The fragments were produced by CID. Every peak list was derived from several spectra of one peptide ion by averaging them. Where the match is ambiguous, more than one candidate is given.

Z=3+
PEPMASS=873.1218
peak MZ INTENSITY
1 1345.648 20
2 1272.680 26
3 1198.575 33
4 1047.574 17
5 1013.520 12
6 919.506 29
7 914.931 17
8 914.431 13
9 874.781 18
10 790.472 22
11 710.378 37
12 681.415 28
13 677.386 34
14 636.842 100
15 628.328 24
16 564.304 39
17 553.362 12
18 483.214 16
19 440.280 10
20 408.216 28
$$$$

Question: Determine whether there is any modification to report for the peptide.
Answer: Negative.

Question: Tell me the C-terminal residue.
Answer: Lysine, i.e. K.

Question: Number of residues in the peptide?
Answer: The peptide is 23 residues long.

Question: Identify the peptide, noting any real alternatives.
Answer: {"VLINLQSEDGEFPQQEIIGVFNK": "almost certain"}

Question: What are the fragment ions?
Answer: 408.216 [y3] | 564.304 [y5] | 677.386 [y6] | 790.472 [y7] | 919.506 [y8] | 1047.574 [y9] | 1272.680 [y11] | 636.842 [y11++] | 710.378 [y12++] | 440.280 [b4] | 553.362 [b5] | 681.415 [b6] | 1198.575 [b11] | 1345.648 [b12] | 628.328 [y11-NH3++] | 483.214 [PQQE internal]

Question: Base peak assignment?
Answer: The signal at m/z 636.842 is annotated y11++: the last 11 residues (PQQEIIGVFNK), charge 2+.

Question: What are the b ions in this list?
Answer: b4, b5, b6, b11 and b12.